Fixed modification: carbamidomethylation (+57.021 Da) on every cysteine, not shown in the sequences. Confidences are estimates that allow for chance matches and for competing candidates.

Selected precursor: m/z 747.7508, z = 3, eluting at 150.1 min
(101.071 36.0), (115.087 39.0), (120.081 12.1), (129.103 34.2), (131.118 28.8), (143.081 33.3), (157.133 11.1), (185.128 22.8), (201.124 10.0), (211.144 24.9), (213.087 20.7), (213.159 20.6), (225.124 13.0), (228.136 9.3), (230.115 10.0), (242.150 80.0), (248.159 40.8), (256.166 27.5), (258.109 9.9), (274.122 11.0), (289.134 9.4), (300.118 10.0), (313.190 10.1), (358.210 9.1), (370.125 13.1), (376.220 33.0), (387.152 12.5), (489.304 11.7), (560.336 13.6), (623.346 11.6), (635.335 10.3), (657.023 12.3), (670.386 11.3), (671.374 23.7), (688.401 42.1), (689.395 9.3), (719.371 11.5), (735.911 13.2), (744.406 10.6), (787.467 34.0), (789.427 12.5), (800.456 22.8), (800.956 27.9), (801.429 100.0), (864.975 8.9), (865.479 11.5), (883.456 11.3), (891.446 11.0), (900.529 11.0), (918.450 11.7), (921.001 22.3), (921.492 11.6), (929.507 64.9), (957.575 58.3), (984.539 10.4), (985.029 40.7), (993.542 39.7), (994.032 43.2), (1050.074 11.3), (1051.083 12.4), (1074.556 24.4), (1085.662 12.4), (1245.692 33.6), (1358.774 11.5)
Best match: AALQEELQLCKGLVQALQTK - confident
Formula: C97H169N27O31S
Calculated mass: 2240.2199 Da
Intensity explained: 70%
Taxon: Homo sapiens
Annotated peaks:
101.07 immonium Q
115.09 a2
129.10 y1-H2O
143.08 b2
157.13 int. AL-CO
185.13 int. AL
213.16 int. LV
228.14 int. VQ
230.12 int. QT
242.15 int. LQ
248.16 y2
256.17 b3
258.11 int. QE
274.12 int. LC
289.13 int. CK
358.21 y3-H2O
376.22 y3
387.15 int. QEE
489.30 y4
560.34 y5
623.35 y11(2+)
670.39 y6-H2O
671.37 y6-NH3
688.40 y6
719.37 b13-NH3(2+)
787.47 y7
800.46 y14(2+)
800.96 y14(2+) 13C
864.98 y15(2+)
865.48 y15(2+) 13C
883.46 b8
921.00 y16-NH3(2+)
929.51 y16(2+)
957.58 y9
984.54 y17-H2O(2+)
985.03 y17-NH3(2+)
993.54 y17(2+)
1050.07 y18(2+)
1085.66 y10
1245.69 y11
1358.77 y12

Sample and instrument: The sample was sourced from Homo sapiens. Conditions of this sample: material: FFPE prostate tissue; extract: whole cell protein extract; method: super-SILAC spike-in, SAX fractionation, Q Exactive. Protein cleavage by trypsin. Which fragmentation method? HCD.